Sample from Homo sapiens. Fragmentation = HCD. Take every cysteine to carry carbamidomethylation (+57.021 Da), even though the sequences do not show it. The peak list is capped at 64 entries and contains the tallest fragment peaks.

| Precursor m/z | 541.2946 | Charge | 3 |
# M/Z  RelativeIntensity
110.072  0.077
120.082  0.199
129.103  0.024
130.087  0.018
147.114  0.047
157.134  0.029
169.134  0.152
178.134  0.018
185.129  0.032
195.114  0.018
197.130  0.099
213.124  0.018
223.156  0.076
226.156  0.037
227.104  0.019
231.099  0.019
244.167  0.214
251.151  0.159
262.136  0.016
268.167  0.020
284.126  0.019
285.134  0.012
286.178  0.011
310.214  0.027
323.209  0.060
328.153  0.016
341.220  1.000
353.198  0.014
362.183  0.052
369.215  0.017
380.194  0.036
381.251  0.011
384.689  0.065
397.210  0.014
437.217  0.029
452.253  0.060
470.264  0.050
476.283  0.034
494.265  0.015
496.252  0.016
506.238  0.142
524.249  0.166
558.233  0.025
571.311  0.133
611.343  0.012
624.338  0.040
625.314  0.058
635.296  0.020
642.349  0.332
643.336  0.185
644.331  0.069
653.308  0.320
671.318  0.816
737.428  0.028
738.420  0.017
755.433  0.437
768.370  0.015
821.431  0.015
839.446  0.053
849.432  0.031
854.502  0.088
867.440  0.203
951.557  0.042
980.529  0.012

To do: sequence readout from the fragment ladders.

The precursor's neutral mass is 1620.862 Da, given m/z 541.2946 and charge 3+.

The y-ion series, read from the C-terminus, with a start of 19.018 (water plus a proton):
y1 147.114: +128.096 = K
y2 244.167: +97.053 = P
y3 341.220: +97.053 = P
y4 470.264: +129.044 = E
y5 571.311: +101.047 = T
y6 642.349: +71.038 = A
y7 755.433: +113.084 = L/I
y8 854.502: +99.069 = V
y9 951.557: +97.055 = P
Interval from the last y ion to the full peptide (MH+): 670.31 = a gap, not read here

b-ion ladder, read starting at the N-terminus, from a single proton (1.007):
b2 251.151: +250.144 = a gap consistent with H + L/I
b3 380.194: +129.043 = E
b4 437.217: +57.023 = G
b5 524.249: +87.032 = S
b6 671.318: +147.069 = F
b7 768.370: +97.052 = P
b8 867.440: +99.070 = V
b9 980.529: +113.089 = L/I

These steps get as far as [gap 250.144]EGSFPVLATEPPK, leaving the gaps open. Each L may be isoleucine.

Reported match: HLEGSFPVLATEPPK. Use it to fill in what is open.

HL weighs 250.143, for the gap of 250.144.
The peptide's calculated mass is 1620.851 Da.

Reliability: 0.99
Marked peaks: y3 341.220, b6 671.318, y7 755.433, y6 642.349, b6-18 653.308, y2 244.167, b8 867.440, imm. F 120.082, b5 524.249, b2 251.151, int(PV-28) 169.134, b5-18 506.238, y5 571.311, int(PV) 197.130, y8 854.502, imm. H 110.072, a2 223.156, b7^2 384.689, y3-18 323.209, y4-18 452.253, a8 839.446, b3-18 362.183, y4 470.264, y1 147.114, y9 951.557, y6-18 624.338, y2-18 226.156, b3 380.194, y9^2 476.283, int(LA) 185.129, b8-18 849.432, b4 437.217, int(LA-28) 157.134, y7-18 737.428, int(PVL) 310.214, y1-18 129.103, int(LAT-18) 268.167, int(EP) 227.104, int(TE) 231.099, int(PP) 195.114, y1-17 130.087, y7-18^2 369.215, a5 496.252, int(TEP) 328.153, b7 768.370, int(PVLATE) 611.343, b9 980.529, int(LAT) 286.178, int(PVLA) 381.251